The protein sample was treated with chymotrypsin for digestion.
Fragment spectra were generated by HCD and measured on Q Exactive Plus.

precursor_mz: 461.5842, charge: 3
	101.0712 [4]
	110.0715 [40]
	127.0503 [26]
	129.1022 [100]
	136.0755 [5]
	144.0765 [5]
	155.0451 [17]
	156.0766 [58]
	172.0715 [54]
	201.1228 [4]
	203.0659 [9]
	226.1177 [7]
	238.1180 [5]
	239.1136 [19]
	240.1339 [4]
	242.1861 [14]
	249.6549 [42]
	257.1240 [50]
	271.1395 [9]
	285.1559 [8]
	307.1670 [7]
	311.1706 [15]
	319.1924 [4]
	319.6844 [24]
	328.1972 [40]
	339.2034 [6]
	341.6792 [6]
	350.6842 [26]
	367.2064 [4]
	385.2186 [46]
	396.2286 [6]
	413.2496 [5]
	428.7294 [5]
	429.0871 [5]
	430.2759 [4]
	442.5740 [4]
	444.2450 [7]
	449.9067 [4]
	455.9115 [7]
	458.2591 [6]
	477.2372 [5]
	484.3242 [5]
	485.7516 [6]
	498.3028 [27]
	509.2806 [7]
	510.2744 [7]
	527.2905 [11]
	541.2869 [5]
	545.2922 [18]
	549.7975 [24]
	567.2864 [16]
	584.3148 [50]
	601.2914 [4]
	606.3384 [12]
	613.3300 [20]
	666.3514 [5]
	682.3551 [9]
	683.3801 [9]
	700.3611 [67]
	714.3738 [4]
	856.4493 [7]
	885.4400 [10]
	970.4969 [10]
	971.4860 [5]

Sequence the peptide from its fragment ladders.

The precursor ion at m/z 461.5842 carries charge 3+, so its neutral mass is 1381.731 Da.

From a start of water plus a proton (19.018), the y ions read from the C-terminal end:
y1 156.0766: +137.0588 = H
y2 257.1240: +101.0474 = T
y3 385.2186: +128.0946 = K
y4 498.3028: +113.0842 = L/I
y5 613.3300: +115.0272 = D
y6 700.3611: +87.0311 = S
y(n) 856.4493: +156.0882 = perhaps R, or G + V (order unknown)
y(n) 970.4969: +114.0476 = N
Beyond the last y ion, up to the whole peptide (MH+): 412.24 = a gap, left open

From a start of one proton (1.007), the b ions read from the N-terminal end:
b2 172.0715: +171.0642 = perhaps G + N (order unknown)
b3 285.1559: +113.0844 = L/I
b4 413.2496: +128.0937 = K
b5 527.2905: +114.0409 = N
b6 584.3148: +57.0243 = G
b7 683.3801: +99.0653 = V
b9 885.4400: +202.0599 = perhaps A + M, or D + S (order unknown)

Sequence with mass gaps: (171.0642 Da)LKNGVSDLKTH. Any L could be I.

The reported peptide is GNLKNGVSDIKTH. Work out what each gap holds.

The gap of 171.0642 is GN, calculated 171.064.
Whole peptide: calculated 1381.731 Da, measured 1381.731.

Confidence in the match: very high, 99%
Ions assigned:
- 110.07: imm. H
- 144.08: a2+
- 155.05: b2-NH3+
- 156.08: y1+
- 172.07: b2+
- 203.07: internal-SD
- 239.11: y2-H2O+
- 242.19: internal-LK
- 249.65: y4++
- 257.12: y2+
- 271.14: internal-NGV
- 285.16: b3+
- 307.17: y5++
- 341.68: y6-H2O++
- 350.68: y6++
- 367.21: y3-H2O+
- 385.22: y3+
- 413.25: b4+
- 428.73: y8++
- 442.57: y12+++
- 444.25: internal-SDIK
- 455.91: precursor-NH3+++
- 458.26: internal-DIKT
- 477.24: y9-NH3++
- 485.75: y9++
- 498.30: y4+
- 509.28: b5-H2O+
- 527.29: b5+
- 541.29: y10-NH3++
- 549.80: y10++
- 567.29: b6-NH3+
- 584.31: b6+
- 606.34: y11++
- 613.33: y5+
- 666.35: b7-NH3+
- 682.36: y6-H2O+
- 683.38: b7+
- 700.36: y6+
- 856.45: y8+
- 885.44: b9+
- 970.50: y9+